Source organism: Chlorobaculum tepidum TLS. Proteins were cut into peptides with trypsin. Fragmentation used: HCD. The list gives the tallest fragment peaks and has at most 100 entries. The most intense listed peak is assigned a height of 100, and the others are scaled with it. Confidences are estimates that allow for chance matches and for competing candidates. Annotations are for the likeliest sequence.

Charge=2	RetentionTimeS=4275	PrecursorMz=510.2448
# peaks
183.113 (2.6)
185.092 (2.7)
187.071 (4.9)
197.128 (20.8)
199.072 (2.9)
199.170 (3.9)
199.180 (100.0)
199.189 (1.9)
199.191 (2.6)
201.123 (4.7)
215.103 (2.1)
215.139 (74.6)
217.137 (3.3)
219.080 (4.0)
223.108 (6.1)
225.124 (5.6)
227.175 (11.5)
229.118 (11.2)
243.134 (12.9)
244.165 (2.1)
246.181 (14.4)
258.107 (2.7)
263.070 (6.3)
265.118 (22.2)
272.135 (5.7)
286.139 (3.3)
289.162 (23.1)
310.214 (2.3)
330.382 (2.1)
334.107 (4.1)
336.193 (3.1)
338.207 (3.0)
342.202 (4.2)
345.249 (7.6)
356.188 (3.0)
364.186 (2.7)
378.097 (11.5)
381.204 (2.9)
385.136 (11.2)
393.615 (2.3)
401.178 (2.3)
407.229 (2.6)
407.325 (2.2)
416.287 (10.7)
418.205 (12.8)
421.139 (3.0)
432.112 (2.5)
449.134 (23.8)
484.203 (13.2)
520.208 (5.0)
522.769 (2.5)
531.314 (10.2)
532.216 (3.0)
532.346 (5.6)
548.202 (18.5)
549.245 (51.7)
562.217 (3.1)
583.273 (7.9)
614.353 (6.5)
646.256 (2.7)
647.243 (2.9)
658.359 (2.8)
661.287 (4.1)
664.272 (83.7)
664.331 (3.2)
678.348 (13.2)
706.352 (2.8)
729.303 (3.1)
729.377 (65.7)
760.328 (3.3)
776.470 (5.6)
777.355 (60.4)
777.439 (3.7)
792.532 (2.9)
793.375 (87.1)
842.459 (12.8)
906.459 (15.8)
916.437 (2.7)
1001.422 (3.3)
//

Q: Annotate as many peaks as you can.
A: 289.162 = y2 +NR, 418.205 = y3 +E, 549.245 = y4 +M, 664.272 = y5 +D, 777.355 = y6 +I, 243.134 = b2 +EI, 272.135 = y2-NH3, 401.178 = y3-NH3, 532.216 = y4-NH3, 646.256 = y5-H2O, 647.243 = y5-NH3, 760.328 = y6-NH3, 225.124 = b2-H2O, 338.207 = b3-H2O, 215.139 = a2, 342.202 = internal-IID

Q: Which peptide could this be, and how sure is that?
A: EIIDMENR 0.99

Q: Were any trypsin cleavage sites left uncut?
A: Missed sites: 0.

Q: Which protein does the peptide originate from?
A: P840 reaction center 17 kDa protein (pscD, Q8KEP5), residues 93 to 100.

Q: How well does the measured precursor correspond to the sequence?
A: Calculated m/z 510.2449 implies an error of -0.3 ppm.